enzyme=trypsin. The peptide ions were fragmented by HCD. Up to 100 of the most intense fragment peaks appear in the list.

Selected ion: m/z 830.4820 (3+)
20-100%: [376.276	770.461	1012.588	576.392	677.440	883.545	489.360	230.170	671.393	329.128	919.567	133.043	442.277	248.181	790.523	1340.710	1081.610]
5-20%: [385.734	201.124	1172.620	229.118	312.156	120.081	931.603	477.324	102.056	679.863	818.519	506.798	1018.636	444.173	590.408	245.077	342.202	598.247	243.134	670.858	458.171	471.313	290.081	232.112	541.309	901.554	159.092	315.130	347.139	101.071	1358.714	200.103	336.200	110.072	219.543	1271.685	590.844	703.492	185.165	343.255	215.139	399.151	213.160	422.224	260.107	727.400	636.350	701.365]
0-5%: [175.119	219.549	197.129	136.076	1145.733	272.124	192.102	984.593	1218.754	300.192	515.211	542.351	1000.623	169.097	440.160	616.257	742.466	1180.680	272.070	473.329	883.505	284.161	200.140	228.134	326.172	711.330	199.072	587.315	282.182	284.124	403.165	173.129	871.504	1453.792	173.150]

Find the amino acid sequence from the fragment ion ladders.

Precursor m/z 830.4820, charge 3+, neutral mass 2488.424 Da.

From a start of water plus a proton (19.018), the y ions read from the C-terminal end:
y1 376.276: +357.258 = K(+229.16)
y2 489.360: +113.084 = L/I
y3 576.392: +87.032 = S
y4 677.440: +101.048 = T
y5 790.523: +113.083 = L/I
y6 919.567: +129.044 = E
y7 1018.636: +99.069 = V
y9 1218.754: +200.118 = maybe L/I + S, or T + V; order not shown
Final y -> MH+: 1270.68 = an unread stretch

Here is the b series, read from the N-terminus and starting from a proton (1.007):
b1 343.255: +342.248 = L/I with the terminal +229.16
b2 471.313: +128.058 = Q
b3 542.351: +71.038 = A
b4 671.393: +129.042 = E
b5 770.461: +99.068 = V
b6 883.545: +113.084 = L/I
b7 1012.588: +129.043 = E
b8 1172.620: +160.032 = C(+57.02)
b9 1271.685: +99.065 = V
b10 1358.714: +87.029 = S

Joining the ladders at b 1358.714 and y 1018.636: 113.09 = L/I

Answer: the peptide is (tmt)-LQAEVLEC(cam)VSLVELTSLK(tmt), with calculated mass 2488.423 Da. These steps cannot tell L from I.

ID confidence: 0.99
Fragment matches: 101.071 [Q immonium] | 102.056 [E immonium] | 133.043 [C(cam) immonium] | 173.129 [internal SL-CO] | 185.165 [internal VL-CO] | 197.129 [internal LT-H2O] | 200.103 [internal QA] | 201.124 [internal SL] | 213.160 [internal VL] | 215.139 [internal LT] | 229.118 [internal EV] | 230.170 [whole tag] | 232.112 [internal C(cam)V-CO] | 243.134 [internal LE] | 260.107 [internal C(cam)V] | 272.070 [internal EC(cam)-H2O] | 282.182 [internal VSL-H2O] | 290.081 [internal EC(cam)] | 300.192 [internal VSL] | 329.128 [internal C(cam)VS-H2O] | 342.202 [internal EVL] | 343.255 [b1] | 347.139 [internal C(cam)VS] | 376.276 [y1] | 403.165 [internal LEC(cam)] | 471.313 [b2] | 489.360 [y2] | 542.351 [b3] | 576.392 [y3] | 671.393 [b4] | 677.440 [y4] | 742.466 [a5] | 770.461 [b5] | 790.523 [y5] | 883.545 [b6] | 901.554 [y6-H2O] | 919.567 [y6] | 984.593 [a7] | 1000.623 [y7-H2O] | 1012.588 [b7] | 1018.636 [y7] | 1172.620 [b8] | 1218.754 [y9] | 1271.685 [b9] | 1340.710 [b10-H2O] | 1358.714 [b10] | 1453.792 [b11-H2O]